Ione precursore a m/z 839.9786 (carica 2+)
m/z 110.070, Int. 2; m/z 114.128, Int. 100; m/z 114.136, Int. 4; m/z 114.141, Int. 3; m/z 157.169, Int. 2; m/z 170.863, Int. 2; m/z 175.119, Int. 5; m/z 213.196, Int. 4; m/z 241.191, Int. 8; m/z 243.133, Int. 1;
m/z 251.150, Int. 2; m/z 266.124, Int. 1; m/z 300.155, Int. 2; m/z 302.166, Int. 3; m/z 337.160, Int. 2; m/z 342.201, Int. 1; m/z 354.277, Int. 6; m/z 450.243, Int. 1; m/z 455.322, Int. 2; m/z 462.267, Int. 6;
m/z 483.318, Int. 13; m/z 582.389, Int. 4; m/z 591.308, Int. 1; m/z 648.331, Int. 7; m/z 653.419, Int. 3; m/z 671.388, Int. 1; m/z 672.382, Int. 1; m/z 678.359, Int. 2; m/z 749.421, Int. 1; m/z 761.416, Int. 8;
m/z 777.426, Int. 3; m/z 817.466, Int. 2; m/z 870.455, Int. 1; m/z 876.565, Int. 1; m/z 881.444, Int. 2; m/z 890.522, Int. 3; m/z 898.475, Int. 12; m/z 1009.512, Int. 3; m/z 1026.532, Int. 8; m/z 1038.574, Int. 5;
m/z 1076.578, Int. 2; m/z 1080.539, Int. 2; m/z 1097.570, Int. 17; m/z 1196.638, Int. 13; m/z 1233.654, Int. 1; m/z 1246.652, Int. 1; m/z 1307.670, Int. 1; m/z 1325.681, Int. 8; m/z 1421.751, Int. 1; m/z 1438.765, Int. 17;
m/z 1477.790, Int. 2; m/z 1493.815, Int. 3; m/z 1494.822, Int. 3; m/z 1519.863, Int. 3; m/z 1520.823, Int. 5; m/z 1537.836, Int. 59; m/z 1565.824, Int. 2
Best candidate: [+28.0313]-LVLEVAQHLGESTVR
Confidence: highly likely, 90%
Monoisotopic mass: 1677.9414 Da
Error: +0.8 ppm
Explained intensity: 86%
Bond coverage: 12 of 14
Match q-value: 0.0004
Protein match: ATP synthase F(1) complex catalytic subunit beta, mitochondrial (Atp5f1b, P56480)
Protein positions: 95-109
Annotation: imm H = 110.070, a(1) = 114.128, y(1) = 175.119, a(2) = 213.196, b(2) = 241.191, internal LE = 243.133, internal HL = 251.150, internal QH = 266.124, internal EVA = 300.155, internal AQH = 337.160, internal VLE = 342.201, b(3) = 354.277, internal AQHL = 450.243, a(4) = 455.322, y(4) = 462.267, b(4) = 483.318, b(5) = 582.389, y(5) = 591.308, y(6) = 648.331, b(6) = 653.419, y(7) = 761.416, y(8)-NH3 = 881.444, y(8) = 898.475, y(9)-NH3 = 1009.512, y(9) = 1026.532, y(10)-NH3 = 1080.539, y(10) = 1097.570, y(11) = 1196.638, y(12)-H2O = 1307.670, y(12) = 1325.681, y(13)-NH3 = 1421.751, y(13) = 1438.765, y(14) = 1537.836

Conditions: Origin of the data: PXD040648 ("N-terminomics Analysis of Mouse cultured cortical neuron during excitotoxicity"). Organism of origin: Mus musculus. Conditions of this sample: strain: C57BL/6; material: primary cortical neurons (embryonic, 7 days in vitro); medium: neurobasal medium with B27; extract: N-terminal peptide enrichment (TAILS); fraction: fraction 2. The protease used was trypsin. Spectra were acquired by HCD fragmentation; the instrument was LTQ Orbitrap.